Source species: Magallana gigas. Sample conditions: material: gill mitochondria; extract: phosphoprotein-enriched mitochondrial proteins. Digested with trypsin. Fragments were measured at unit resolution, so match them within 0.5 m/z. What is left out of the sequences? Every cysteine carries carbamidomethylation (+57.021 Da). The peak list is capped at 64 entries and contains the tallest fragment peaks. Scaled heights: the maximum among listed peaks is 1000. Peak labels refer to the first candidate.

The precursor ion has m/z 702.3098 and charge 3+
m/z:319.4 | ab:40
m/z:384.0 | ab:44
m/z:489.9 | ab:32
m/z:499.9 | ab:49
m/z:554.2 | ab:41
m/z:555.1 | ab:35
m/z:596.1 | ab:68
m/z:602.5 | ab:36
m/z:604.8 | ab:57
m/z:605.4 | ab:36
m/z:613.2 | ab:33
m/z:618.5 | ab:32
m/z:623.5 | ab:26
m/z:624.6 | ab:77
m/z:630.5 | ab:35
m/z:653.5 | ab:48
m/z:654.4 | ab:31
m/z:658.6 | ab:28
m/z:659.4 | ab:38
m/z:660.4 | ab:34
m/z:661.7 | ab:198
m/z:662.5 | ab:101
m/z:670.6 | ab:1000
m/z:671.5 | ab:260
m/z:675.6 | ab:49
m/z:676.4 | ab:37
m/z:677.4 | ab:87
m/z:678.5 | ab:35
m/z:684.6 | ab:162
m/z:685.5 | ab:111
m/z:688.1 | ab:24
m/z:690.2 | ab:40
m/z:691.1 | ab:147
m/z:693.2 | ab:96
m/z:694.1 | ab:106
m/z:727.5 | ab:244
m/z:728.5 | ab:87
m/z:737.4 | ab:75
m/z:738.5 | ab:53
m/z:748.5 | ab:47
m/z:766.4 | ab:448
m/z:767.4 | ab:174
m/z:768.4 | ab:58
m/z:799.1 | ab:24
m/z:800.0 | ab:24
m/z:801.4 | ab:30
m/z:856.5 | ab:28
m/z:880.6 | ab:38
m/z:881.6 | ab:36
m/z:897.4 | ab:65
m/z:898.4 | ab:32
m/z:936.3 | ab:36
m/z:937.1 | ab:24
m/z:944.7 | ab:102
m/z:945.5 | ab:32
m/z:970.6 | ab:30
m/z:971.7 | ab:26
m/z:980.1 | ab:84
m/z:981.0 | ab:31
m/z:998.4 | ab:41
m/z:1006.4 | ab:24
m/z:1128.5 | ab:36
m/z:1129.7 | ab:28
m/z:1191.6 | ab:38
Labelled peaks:
| m/z | ion |
|---|---|
| 489.9 | b9^2+ |
| 604.8 | b11^2+ |
| 623.5 | y5 |
| 653.5 | b6 |
| 661.7 | y11-H2O^2+ or y11-NH3^2+ |
| 670.6 | y11^2+ |
| 684.6 | b12^2+ |
| 737.4 | y6 |
| 748.5 | b7-H2O |
| 766.4 | b7 |
| 767.4 | b7 M+1 |
| 799.1 | b14^2+ |
| 897.4 | y7 |
| 898.4 | y7 M+1 |
| 944.7 | b16^2+ |
| 980.1 | b17^2+ |
| 998.4 | y8 |
Best hit: YAHSHGIPDETCNNYQAK, high, 99%
Formula: C89H129N27O31S; Share of listed intensity explained: 50%; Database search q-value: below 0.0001; Observed mass: 2103.908 Da; Order not shown by the fragments: Y1-G6, P8-D9, Y15-Q16